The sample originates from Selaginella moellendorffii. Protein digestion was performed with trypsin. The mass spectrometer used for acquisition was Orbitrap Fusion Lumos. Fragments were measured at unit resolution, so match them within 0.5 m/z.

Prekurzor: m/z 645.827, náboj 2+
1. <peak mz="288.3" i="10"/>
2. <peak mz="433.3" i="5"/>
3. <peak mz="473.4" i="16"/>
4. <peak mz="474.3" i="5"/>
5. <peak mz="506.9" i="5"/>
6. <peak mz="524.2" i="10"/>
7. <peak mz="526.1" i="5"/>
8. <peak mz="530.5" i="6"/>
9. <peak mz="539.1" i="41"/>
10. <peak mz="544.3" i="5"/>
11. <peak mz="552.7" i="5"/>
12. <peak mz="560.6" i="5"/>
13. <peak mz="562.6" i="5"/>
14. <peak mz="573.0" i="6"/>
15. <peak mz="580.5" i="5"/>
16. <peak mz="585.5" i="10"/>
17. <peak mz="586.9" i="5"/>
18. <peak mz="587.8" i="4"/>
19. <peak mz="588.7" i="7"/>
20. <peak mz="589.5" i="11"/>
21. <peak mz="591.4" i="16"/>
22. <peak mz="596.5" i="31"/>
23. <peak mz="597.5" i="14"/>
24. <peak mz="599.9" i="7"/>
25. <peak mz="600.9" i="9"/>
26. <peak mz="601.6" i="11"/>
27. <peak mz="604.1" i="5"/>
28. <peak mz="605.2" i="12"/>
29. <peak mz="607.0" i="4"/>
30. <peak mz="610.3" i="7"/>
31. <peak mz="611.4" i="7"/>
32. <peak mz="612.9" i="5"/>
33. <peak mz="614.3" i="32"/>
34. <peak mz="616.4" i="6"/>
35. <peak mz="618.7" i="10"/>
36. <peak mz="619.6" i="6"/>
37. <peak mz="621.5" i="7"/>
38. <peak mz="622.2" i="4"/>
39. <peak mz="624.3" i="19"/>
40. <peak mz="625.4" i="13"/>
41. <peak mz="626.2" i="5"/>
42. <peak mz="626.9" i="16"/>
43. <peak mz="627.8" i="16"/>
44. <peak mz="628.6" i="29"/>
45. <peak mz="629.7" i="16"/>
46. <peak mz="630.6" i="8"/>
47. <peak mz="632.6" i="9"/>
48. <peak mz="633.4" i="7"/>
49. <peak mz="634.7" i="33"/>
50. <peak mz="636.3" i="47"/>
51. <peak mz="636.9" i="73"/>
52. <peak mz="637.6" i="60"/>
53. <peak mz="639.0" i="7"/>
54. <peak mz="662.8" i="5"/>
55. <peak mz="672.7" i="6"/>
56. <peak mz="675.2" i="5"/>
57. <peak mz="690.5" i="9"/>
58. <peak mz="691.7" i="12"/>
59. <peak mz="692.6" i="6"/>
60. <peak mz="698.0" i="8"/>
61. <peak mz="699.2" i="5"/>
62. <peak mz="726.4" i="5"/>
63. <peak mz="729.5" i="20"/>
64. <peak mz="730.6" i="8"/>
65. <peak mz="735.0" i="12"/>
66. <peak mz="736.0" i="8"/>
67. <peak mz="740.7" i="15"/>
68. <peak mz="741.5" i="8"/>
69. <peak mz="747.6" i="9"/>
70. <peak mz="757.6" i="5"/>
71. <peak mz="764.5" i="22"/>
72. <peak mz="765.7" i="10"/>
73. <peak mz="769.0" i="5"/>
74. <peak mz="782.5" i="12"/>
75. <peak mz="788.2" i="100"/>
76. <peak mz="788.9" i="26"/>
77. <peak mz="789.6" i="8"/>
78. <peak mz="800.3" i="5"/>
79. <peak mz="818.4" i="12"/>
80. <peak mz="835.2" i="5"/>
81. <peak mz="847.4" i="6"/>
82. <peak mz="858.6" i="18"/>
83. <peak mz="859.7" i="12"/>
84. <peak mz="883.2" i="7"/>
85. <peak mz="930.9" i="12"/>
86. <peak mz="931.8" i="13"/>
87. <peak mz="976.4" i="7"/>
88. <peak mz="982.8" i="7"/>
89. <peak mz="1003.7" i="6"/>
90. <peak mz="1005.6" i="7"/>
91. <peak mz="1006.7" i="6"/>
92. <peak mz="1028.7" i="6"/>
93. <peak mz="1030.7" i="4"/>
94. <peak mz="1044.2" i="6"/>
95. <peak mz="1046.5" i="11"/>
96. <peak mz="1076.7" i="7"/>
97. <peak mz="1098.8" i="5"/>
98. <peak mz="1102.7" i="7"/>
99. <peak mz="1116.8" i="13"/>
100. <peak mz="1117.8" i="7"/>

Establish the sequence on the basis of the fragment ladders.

Precursor m/z = 645.827, charge = 2+, neutral mass = 1289.639 Da.

y ions: C-terminus first, starting mass water plus a proton (19.018):
y2 288.3: +269.3 = possibly L/I + R (order not shown)
y4 473.4: +185.1 = possibly A + N, or G + K/Q (order not shown)
y5 601.6: +128.2 = K/Q
y6 729.5: +127.9 = K/Q
y7 858.6: +129.1 = E
y8 1005.6: +147.0 = tentatively F, or M(+15.99)
y9 1076.7: +71.1 = A
The gap from the last y ion to the whole peptide (MH+) is 213.9, which corresponds to possibly D + V, or L/I + T (order not shown)

b ladder, starting at 1.007 for a proton, read from the N-terminus:
b? 433.3: +432.3 = an unresolved gap
b? 690.5: +257.2 = possibly A + W, or E + K/Q, or R + T (order not shown)
b? 818.4: +127.9 = K/Q
b? 1116.8: +298.4 = an unresolved gap
Spacing between the final b ion and MH+ minus water: 155.8 = R

Across the two ladders, b 1116.8 to the complement of y 288.3: 113.4 = L/I

What the steps support is [213.9 Da]A[147.0 Da]E(K/Q)(K/Q)[185.1 Da]LR; they leave the rest open. L stands for leucine or isoleucine, which have the same mass.

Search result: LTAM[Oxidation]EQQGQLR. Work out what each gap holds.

LT weighs 214.132, for the gap of 213.9.
M[Oxidation] weighs 147.035, for the gap of 147.0.
GQ weighs 185.080, for the gap of 185.1.
The whole peptide comes to 1289.640 Da, against 1289.639 measured.

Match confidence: confident
Interpreted peaks: 288.3 = y(2), 433.3 = b(4), 473.4 = y(4), 474.3 = y(4) iso1, 539.1 = y(9)++, 544.3 = b(5)-H2O, 589.5 = y(10)++, 601.6 = y(5), 636.9 = parent-H2O++, 690.5 = b(6), 729.5 = y(6), 730.6 = y(6) iso1, 818.4 = b(7), 858.6 = y(7), 859.7 = y(7) iso1, 1005.6 = y(8), 1076.7 = y(9), 1116.8 = b(10), 1117.8 = b(10) iso1